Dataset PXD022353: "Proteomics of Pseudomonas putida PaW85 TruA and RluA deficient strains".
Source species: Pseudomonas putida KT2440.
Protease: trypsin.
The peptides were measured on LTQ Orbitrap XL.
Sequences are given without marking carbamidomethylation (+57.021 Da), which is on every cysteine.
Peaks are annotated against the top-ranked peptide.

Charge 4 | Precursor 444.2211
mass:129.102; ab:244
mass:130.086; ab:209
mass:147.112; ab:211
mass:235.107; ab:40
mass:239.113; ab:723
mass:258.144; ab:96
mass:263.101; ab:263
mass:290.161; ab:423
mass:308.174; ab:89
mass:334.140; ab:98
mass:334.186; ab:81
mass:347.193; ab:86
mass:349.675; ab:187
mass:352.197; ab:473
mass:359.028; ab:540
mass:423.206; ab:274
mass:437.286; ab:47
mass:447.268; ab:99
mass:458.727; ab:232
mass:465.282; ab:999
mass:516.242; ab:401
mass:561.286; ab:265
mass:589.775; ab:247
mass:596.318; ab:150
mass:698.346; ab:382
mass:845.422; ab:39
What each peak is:
129.102: y1-H2O
130.086: y1-NH3
147.112: y1
235.107: int(FD-CO)
239.113: b2
258.144: y2-H2O
263.101: int(FD)
334.140: int(FDA)
334.186: b3-H2O
347.193: y3
349.675: y6++
352.197: b3
423.206: y7++
437.286: a4
447.268: b4-H2O
458.727: y8++
465.282: b4
516.242: y9++
561.286: y5
589.775: y10++
596.318: b5
698.346: y6
845.422: y7
Candidate: HTLLMFDAFHDVAEK (confidence 0.99)
Molecular formula: C81H120N20O23S | Precursor mass error: -0.2 ppm | Bonds covered: 11 of 14